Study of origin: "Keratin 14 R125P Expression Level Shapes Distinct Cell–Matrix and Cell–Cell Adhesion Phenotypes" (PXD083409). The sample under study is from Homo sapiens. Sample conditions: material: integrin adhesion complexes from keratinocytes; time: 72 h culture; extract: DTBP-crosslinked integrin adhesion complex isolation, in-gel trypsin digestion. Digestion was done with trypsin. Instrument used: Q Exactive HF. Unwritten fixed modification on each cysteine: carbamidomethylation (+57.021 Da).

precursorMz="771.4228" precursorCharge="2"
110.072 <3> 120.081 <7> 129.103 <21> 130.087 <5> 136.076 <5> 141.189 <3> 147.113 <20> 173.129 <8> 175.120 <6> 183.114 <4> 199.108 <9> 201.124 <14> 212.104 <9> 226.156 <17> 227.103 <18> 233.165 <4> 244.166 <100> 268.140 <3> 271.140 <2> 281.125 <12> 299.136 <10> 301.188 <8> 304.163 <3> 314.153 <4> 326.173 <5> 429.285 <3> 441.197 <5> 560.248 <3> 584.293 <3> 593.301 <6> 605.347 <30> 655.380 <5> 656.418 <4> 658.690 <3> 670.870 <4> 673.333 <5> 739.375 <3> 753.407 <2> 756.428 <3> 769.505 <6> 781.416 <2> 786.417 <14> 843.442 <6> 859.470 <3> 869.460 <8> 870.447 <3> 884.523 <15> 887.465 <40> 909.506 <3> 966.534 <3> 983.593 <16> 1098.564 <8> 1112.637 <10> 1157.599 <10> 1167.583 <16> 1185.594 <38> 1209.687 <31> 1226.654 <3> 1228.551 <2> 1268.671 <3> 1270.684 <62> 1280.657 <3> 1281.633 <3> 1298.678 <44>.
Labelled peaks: 147.113 y1 | 244.166 y2 | 301.188 y3 | 429.285 y4 | 656.418 y6 | 884.523 y8 | 983.593 y9 | 1112.637 y10 | 1209.687 y11 | 605.347 y11++ | 670.870 y12++ | 201.124 b2 | 129.103 y1-H2O | 130.087 y1-NH3 | 226.156 y2-H2O | 183.114 b2-H2O | 314.153 b3-H2O | 1280.657 b12-NH3 | 173.129 a2 | 326.173 internal PEV | 441.197 internal PEVD
Sequence: ISMPEVDLNLKGPK via the M+1 peak
Estimated confidence: 0.90
PTMs: none; Chemical formula: C68H117N17O21S; Monoisotopic mass: 1539.8331 Da; Intensity explained: 45%; Neutral mass: 1540.831 Da (M+1 peak)